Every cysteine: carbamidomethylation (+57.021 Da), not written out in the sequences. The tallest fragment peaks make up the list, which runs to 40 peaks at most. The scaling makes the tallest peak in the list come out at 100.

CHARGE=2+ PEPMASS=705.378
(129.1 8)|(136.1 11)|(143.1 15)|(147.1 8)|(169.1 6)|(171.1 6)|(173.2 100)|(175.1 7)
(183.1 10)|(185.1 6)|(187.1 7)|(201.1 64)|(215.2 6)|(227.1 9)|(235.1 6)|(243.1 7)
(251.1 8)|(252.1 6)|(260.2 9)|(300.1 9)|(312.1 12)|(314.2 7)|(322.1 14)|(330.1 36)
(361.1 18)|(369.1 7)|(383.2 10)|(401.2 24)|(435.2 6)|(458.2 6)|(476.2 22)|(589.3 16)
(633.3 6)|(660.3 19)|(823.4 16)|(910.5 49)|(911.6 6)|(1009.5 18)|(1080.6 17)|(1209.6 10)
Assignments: 173.2 = a2; 201.1 = b2; 910.5 = y8; 330.1 = b3; 401.2 = b4; 476.2 = y4; 660.3 = y6; 361.1 = y3; 1009.5 = y9; 1080.6 = y10; 823.4 = y7; 589.3 = y5; 312.1 = b3-H2O; 136.1 = immonium Y; 383.2 = b4-H2O; 1209.6 = y11; 183.1 = b2-H2O; 260.2 = y2; 129.1 = y1-H2O; 147.1 = y1; 243.1 = y2-NH3; 911.6 = y8 M+1; 458.2 = y4-H2O
Best hit: SLEAVSYAIDTLK
Posterior probability: 0.99
Formula: C63H104N14O22
Theoretical neutral mass: 1408.7450 Da
Intensity explained: 79%
Source protein: Molybdopterin synthase catalytic subunit (MOCS2, O96007)
Location: 147-159
Protein's organism: Homo sapiens
Cleavage: one end was not made by the enzyme
Residues the ladder does not order: S1-L2

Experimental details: The sample was sourced from Homo sapiens. Conditions of this sample: run type: fraction series; strain: HCCLM3; material: cultured cells; health: hepatocellular carcinoma; medium: DMEM with 10% fetal bovine serum; extract: whole-cell lysate tryptic peptides, high-pH reversed-phase fractionated; fraction: 5. The enzyme used for digestion was trypsin. Fragmentation by HCD; spectra measured on Q Exactive HF. The fragment scans are low resolution (about ±0.5 m/z).